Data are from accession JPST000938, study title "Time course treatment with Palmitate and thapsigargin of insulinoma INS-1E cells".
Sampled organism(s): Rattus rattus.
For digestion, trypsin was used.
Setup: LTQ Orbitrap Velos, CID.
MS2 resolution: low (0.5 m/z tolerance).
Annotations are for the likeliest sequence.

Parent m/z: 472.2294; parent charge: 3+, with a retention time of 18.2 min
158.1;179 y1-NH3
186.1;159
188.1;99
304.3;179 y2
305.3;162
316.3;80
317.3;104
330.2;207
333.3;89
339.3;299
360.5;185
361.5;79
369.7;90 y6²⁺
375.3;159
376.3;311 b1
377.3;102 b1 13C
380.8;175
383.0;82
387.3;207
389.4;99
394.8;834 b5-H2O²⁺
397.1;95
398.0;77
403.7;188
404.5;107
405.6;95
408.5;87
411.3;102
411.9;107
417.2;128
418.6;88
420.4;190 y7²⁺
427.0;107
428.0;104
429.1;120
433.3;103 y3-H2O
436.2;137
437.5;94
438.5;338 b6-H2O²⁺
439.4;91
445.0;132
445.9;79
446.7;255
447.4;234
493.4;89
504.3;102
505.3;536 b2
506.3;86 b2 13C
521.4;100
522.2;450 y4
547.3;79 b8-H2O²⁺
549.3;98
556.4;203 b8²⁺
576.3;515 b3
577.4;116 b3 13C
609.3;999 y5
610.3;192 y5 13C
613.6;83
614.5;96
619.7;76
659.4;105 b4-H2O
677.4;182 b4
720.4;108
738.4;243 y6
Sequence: (itraq8)-AEATESAM(ox)ER (99%)
Chemical formula: C49[13C]7H95N16[15N]O23S
Monoisotopic mass: 1413.6713 Da
Precursor error: -3.5 ppm
Intensity explained: 53%
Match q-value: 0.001
From protein: Heterogeneous nuclear ribonucleoproteins A2/B1 (Hnrnpa2b1, A0ABK0KZ59)
Observed mass: 1413.666 Da